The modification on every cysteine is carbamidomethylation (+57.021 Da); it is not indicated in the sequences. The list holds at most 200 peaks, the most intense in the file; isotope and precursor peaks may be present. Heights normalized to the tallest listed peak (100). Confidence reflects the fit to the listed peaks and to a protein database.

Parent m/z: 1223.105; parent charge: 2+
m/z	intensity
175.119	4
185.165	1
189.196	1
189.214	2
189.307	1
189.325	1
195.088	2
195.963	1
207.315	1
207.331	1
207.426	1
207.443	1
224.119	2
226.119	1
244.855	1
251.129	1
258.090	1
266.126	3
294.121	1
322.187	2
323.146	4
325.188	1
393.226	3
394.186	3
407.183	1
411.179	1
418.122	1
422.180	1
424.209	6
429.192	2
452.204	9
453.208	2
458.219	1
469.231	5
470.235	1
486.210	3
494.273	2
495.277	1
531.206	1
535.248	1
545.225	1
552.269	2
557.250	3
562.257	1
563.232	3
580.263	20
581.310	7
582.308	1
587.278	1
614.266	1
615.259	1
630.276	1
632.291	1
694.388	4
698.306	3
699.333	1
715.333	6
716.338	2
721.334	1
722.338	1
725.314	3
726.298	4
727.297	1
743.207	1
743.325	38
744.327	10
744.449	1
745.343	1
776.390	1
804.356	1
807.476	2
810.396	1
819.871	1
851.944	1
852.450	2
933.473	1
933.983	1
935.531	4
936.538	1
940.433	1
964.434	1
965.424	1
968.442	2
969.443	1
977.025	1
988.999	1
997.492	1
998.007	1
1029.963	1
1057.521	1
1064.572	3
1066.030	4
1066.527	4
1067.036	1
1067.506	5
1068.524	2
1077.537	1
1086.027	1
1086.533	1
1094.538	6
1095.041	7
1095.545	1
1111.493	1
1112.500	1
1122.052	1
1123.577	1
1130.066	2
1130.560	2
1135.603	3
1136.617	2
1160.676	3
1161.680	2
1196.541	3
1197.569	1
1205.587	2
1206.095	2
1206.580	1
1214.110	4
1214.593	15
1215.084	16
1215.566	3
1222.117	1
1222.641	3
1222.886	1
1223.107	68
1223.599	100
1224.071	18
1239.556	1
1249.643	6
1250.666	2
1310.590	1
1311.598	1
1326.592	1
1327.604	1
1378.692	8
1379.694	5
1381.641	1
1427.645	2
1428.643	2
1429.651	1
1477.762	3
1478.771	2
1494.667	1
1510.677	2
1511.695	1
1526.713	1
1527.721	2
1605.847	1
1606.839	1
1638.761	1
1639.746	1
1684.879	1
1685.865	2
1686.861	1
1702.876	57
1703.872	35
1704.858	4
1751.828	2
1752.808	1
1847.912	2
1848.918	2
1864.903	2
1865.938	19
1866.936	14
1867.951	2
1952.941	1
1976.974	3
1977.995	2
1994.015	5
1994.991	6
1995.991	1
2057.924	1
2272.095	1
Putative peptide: WAGHQYPQVENAEQLLSTAFR, probability 99%
PTMs: none; Monoisotopic mass: 2444.1873 Da; Backbone bonds with an ion: 20 of 20; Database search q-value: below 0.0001; Protein: EF-hand domain-containing protein (NEMVEDRAFT_v1g247152, A7SSK5); Residues: 122-142; Neutral mass: 2444.195 Da
Annotation:
ion	m/z
precursor++ 13C	1223.599
precursor++	1223.107
y15	1702.876
b6	743.325
y15 13C	1703.872
b5	580.263
y16	1865.938
precursor-NH3++	1214.593
y16 13C	1866.936
b6 13C	744.327
b4	452.204
y12	1378.692
y5	581.310
y19++ 13C	1095.041
a4	424.209
a6	715.333
y19++	1094.538
y11	1249.643
y17	1994.015
b9	1067.506
y12 13C	1379.694
y18++ 13C	1066.527
internal-GHQ	323.146
precursor-H2O++	1214.110
y6	694.388
y8	935.531
y1	175.119
y18++	1066.030
b6-NH3	726.298
internal-GHQY	486.210
b10	1196.541
y13	1477.762
b6-H2O	725.314
internal-HQ	266.126
y10	1135.603
b5-NH3	563.232
internal-AGHQ	394.186
y3	393.226
y17-NH3	1976.974
y9	1064.572
y20++	1130.066
y4	494.273
y15-NH3	1685.865
b13	1510.677
y7	807.476
internal-GH	195.088
y16 13C2	1867.951
a6 13C	716.338
b16	1864.903
y15++ 13C	852.450
y13 13C	1478.771
y20++ 13C	1130.560
y16-H2O 13C	1848.918
a5	552.269
y2	322.187
b15	1751.828
b8	968.442
y16-H2O	1847.912
b4 13C	453.208
y15++	851.944
y14	1605.847
y14 13C	1606.839
b12	1381.641
y19-NH3++ 13C	1086.533
y18++ 13C2	1067.036
y15-H2O	1684.879
y19-NH3++	1086.027
b11 13C	1311.598
y18-NH3++	1057.521
y15-NH3 13C	1686.861
y8 13C	936.538
b5-H2O	562.257
b11	1310.590
y16++	933.473
b6-NH3 13C	727.297
y17-NH3++	988.999
y19++ 13C2	1095.545
b8 13C	969.443
internal-PQ	226.119
y17++	997.492
y4 13C	495.277
internal-PQV	325.188
b14++	819.871

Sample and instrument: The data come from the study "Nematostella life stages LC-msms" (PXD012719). Sample origin: Nematostella vectensis. Proteolytic enzyme: trypsin. Peptides were fragmented with HCD and the spectra were recorded on Q Exactive.